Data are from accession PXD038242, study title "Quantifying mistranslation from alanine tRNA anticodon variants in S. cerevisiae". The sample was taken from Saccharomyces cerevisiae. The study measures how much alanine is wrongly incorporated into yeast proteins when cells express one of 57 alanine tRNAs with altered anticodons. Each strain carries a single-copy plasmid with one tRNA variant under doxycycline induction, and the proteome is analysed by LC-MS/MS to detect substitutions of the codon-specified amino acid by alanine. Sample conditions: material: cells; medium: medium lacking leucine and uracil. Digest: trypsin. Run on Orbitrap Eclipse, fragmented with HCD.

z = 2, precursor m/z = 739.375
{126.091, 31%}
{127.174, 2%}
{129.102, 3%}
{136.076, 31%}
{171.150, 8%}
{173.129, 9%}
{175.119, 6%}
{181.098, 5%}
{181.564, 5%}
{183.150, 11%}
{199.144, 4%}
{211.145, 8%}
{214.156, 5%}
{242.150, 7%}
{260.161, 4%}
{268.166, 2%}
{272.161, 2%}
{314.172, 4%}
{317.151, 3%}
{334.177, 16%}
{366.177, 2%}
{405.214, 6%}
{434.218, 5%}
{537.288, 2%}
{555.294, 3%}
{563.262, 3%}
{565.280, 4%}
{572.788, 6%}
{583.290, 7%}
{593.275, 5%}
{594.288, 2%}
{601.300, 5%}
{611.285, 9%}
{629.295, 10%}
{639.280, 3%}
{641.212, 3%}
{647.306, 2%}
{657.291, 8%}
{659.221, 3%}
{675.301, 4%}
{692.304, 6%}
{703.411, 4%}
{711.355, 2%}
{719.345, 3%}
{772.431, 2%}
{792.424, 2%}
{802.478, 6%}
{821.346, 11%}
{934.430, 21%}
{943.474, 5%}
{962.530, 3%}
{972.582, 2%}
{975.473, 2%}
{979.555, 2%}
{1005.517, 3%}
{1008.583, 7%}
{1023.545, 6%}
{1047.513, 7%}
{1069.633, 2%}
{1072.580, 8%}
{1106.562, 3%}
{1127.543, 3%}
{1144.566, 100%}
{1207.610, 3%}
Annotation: y1 +R 175.119 | y4 +AGM 434.218 | y5 +E 563.262 | y6 +E 692.304 | y7 +E 821.346 | y8 +I 934.430 | y9 +I 1047.513 | y10 +P 1144.566 | y10++ 572.788 | b2 +YK[Acetyl] 334.177 | y10-NH3 1127.543 | b2-NH3 317.151 | internal PI-CO 183.150 | internal PI 211.145 | internal K[Acetyl]P 268.166 | internal PIIEEE 711.355 | immonium K(ac)-NH3 126.091 | immonium Y 136.076
ID: YK[Acetyl]PIIEEEAGMR
Assignment confidence: very strong
Modified residues: acetylation on K2; Intensity explained: 57%; Protein: COPII coat assembly protein SEC16 (SEC16, P48415); Species: Saccharomyces cerevisiae